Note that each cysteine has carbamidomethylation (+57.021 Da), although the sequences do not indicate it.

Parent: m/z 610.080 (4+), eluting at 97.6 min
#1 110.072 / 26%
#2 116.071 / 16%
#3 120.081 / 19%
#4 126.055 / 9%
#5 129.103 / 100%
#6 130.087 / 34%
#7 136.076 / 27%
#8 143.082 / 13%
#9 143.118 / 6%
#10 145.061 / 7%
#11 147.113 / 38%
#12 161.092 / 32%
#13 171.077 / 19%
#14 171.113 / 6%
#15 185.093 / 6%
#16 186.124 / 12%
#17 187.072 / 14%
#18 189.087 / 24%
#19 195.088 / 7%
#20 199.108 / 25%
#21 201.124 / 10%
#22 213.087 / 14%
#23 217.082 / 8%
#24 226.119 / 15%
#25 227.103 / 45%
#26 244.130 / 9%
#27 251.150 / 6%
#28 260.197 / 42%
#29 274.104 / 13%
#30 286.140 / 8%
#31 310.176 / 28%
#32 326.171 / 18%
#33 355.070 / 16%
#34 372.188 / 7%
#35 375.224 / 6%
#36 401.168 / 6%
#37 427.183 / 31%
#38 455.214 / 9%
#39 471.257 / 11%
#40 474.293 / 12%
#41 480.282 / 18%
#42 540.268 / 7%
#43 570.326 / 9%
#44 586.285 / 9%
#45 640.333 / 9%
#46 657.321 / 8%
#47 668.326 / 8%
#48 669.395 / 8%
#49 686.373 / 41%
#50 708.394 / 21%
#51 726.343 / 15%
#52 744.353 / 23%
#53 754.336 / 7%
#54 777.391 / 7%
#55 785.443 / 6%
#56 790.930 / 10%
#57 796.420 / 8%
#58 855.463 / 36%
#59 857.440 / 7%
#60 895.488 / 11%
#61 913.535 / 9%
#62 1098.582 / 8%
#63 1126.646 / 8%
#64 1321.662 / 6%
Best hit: GKADVDASLPEVEGGVKVPDVDIK
Confidence in the match: 0.99
Molecular formula: C106H177N27O38 | Intensity explained: 47% | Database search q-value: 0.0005 | Organism: Mus musculus | Precursor neutral mass: 2436.291 Da | Order taken from the database: G1-K2, A3-D4, P10-E13, G14-V16, P19-D20
Labelled peaks:
| m/z | ion |
|---|---|
| 147.113 | y1 |
| 260.197 | y2 |
| 375.224 | y3 |
| 474.293 | y4 |
| 686.373 | y6 |
| 785.443 | y7 |
| 913.535 | y8 |
| 1126.646 | y11 |
| 790.930 | y15²⁺ |
| 186.124 | b2 |
| 372.188 | b4 |
| 471.257 | b5 |
| 586.285 | b6 |
| 657.321 | b7 |
| 744.353 | b8 |
| 857.440 | b9 |
| 129.103 | y1-H2O |
| 130.087 | y1-NH3 |
| 726.343 | b8-H2O |
| 274.104 | DAS internal |
| 286.140 | ADV internal |
| 326.171 | PEV internal |
| 401.168 | ADVD internal |
| 427.183 | PDVD internal |
| 455.214 | PEVE internal |
| 540.268 | PDVDI internal |

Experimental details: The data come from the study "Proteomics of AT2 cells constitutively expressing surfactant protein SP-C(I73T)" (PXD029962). Sample: Mus musculus. Recorded for this sample: strain: C57BL/6J; material: isolated lung alveolar type 2 cells; genotype: Sftpc I73T knock-in with Emc3 deletion in AT2 cells (I73T/CreERT;Emc3 flox/flox). The proteins were cleaved with trypsin. Instrument = Q Exactive HF; fragmentation = HCD.